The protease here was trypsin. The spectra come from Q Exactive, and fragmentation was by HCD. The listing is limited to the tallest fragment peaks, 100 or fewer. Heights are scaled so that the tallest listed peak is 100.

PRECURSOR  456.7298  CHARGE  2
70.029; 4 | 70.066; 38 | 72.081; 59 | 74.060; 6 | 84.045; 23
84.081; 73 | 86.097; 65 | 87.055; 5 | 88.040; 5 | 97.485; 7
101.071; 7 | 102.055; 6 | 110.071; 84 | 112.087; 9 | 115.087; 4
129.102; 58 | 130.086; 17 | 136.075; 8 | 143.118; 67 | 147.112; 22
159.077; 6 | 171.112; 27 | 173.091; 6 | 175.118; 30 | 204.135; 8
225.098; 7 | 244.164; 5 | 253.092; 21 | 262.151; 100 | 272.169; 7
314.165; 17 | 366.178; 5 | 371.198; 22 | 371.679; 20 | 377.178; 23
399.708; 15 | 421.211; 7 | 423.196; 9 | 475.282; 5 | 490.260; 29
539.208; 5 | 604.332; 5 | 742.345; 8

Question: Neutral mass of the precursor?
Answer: The m/z less the proton mass (1.00728), all multiplied by 2, is 911.445 Da.

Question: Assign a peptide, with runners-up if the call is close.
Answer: AVDHIN(deam)SR (confidence 99%)

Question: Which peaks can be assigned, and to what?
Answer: 72.081 -> imm V, 86.097 -> imm L/I, 88.040 -> imm D, 110.071 -> imm H, 112.087 -> imm R-NH3, 143.118 -> a2, 171.112 -> b2, 175.118 -> y1, 225.098 -> DH-CO internal, 253.092 -> DH internal, 262.151 -> y2, 314.165 -> y5(2+), 366.178 -> DHI internal, 371.679 -> y6(2+), 377.178 -> y3, 421.211 -> y7(2+), 423.196 -> b4, 490.260 -> y4, 742.345 -> y6

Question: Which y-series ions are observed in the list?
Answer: y1, y2, y3, y4, y5, y6 and y7.

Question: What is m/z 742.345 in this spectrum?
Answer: The peak at m/z 742.345 comes from y6, that is, the last 6 residues (DHINSR), charge 1+.